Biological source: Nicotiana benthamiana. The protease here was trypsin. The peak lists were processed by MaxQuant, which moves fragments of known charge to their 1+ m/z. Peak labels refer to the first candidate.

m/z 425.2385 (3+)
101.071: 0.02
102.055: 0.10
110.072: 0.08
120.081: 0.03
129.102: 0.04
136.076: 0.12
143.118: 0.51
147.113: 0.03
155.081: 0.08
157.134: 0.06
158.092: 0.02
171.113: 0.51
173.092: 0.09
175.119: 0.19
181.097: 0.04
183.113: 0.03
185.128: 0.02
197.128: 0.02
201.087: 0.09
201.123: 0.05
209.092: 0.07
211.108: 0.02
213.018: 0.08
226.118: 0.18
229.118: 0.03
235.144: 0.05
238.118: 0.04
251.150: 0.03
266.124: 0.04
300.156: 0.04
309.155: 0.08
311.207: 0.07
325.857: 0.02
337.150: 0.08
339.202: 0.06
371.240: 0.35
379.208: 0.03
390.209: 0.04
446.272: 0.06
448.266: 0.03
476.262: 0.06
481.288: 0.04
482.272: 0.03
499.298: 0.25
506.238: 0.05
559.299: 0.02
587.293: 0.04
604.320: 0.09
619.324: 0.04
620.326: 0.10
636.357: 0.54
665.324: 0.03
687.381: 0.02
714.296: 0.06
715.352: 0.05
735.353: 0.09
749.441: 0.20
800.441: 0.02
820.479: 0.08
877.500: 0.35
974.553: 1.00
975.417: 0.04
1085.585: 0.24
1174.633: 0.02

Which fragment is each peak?
175.12 = y1 +R | 371.24 = y3 +PV | 499.30 = y4 +Q | 636.36 = y5 +H | 749.44 = y6 +L | 820.48 = y7 +A | 877.50 = y8 +G | 974.55 = y9 +P | 1174.63 = y11 +AE | 171.11 = b2 +VA | 300.16 = b3 +E | 158.09 = y1-NH3 | 481.29 = y4-H2O | 482.27 = y4-NH3 | 1085.59 = y10-H2O | 143.12 = a2 | 155.08 = int PG | 157.13 = int AL-CO | 173.09 = int AE-CO | 185.13 = int AL | 197.13 = int PV | 201.09 = int AE | 226.12 = int QP | 251.15 = int LH | 266.12 = int HQ | 339.20 = int PGAL | 379.21 = int LHQ | 476.26 = int LHQP | 604.32 = int PGALHQ | 101.07 = imm Q | 102.06 = imm E | 110.07 = imm H

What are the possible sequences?
1. VAEPGALHQPVR, 0.99

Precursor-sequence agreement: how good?
Compared with the calculated m/z (425.2386), the error amounts to -0.2 ppm.

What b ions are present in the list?
b2 and b3.

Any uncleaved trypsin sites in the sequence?
Missed cleavages: none.

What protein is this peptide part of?
SURP and G-patch domain-containing protein 1-like protein (LOC104210440, A0A1U7UY20, Nicotiana sylvestris), residues 122 to 133 (other genes whose proteins hold it: 1).